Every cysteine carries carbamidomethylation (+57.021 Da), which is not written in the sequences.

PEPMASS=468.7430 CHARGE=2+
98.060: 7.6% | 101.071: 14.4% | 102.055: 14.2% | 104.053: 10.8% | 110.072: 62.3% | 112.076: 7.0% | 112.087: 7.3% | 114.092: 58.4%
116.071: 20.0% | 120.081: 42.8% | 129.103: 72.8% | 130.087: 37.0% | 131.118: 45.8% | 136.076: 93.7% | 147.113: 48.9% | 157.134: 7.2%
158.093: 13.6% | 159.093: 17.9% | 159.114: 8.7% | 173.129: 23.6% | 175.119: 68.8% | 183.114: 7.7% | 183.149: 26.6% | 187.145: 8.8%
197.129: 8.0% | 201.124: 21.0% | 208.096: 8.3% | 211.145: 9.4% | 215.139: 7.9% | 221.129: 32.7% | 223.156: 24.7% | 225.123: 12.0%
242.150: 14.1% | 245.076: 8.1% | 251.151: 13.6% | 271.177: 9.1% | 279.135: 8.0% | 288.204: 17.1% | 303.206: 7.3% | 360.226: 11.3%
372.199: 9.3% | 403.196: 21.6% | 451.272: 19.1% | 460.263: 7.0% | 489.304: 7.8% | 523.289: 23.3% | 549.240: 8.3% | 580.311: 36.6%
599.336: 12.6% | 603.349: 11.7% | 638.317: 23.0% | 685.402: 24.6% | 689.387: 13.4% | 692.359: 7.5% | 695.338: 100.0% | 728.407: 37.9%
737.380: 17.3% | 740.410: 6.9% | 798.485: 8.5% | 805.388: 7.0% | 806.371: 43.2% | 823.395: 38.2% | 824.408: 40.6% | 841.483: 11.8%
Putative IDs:
1. LQDEYLR, 0.99
Elemental formula: C41H65N11O14
Monoisotopic mass: 935.4712 Da
Cleavages seen: 6 of 6
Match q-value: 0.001
Measured neutral mass: 935.471 Da
Residues whose order the peaks leave open: none
Peak annotations: 101.071 immonium Q | 102.055 immonium E | 112.087 immonium R-NH3 | 136.076 immonium Y | 158.093 y1-NH3+ | 175.119 y1+ | 225.123 b2-NH3+ | 242.150 b2+ | 271.177 y2-NH3+ | 288.204 y2+ | 403.196 y6-H2O++ | 451.272 y3+ | 580.311 y4+ | 695.338 y5+ | 805.388 y6-H2O+ | 806.371 y6-NH3+ | 823.395 y6+

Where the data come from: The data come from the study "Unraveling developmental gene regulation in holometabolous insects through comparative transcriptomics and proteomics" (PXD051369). The origin of the sample is Bombyx mori. Sample details: material: whole animal; time: pupa, day 3 post-pupation; stage: pupa. Proteins were subjected to digestion with trypsin. Spectra were acquired by HCD fragmentation; the instrument was Orbitrap Exploris 480.